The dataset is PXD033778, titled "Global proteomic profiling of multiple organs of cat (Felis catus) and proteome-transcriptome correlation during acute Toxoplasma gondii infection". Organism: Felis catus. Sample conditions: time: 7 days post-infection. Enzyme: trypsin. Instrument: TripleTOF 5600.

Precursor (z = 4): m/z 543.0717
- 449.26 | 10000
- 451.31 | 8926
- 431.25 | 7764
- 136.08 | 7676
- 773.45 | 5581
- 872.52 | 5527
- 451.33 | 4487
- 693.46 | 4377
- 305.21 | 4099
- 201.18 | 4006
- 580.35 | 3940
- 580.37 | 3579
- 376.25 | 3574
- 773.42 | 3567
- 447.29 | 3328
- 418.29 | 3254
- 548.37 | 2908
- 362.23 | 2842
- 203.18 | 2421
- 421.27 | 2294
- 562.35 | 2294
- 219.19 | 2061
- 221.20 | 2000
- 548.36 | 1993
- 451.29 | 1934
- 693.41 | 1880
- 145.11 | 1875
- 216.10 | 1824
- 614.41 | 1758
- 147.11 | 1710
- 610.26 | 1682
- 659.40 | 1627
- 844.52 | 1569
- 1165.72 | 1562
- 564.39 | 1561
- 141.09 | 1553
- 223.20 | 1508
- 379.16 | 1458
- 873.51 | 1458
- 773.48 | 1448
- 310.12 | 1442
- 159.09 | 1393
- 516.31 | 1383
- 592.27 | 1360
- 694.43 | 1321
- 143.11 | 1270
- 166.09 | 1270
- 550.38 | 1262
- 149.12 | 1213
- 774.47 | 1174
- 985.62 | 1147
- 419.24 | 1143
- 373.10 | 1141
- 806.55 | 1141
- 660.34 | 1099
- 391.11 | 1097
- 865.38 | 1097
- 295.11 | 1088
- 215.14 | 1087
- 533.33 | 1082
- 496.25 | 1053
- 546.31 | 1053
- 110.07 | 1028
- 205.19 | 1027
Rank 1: (itraq8)-GSPLGGVITNYLLEK(itraq8)
Estimated confidence: 99%
Modifications: an iTRAQ 8-plex tag on the N-terminus and an iTRAQ 8-plex tag on K15
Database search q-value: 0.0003
Taxon: Felis catus
Order not fixed by the main ion series: I8-L12
Assigned peaks: 449.26 [b(2)], 451.31 [y(1)], 431.25 [b(2)-H2O], 136.08 [Y immonium], 773.45 [b(6)], 872.52 [b(7)], 693.46 [y(3)], 305.21 [tag ion], 580.37 [y(2)], 362.23 [b(1)], 421.27 [a(2)], 562.35 [y(2)-H2O], 216.10 [int TN], 659.40 [b(4)], 844.52 [a(7)], 379.16 [int TNY], 546.31 [b(3)]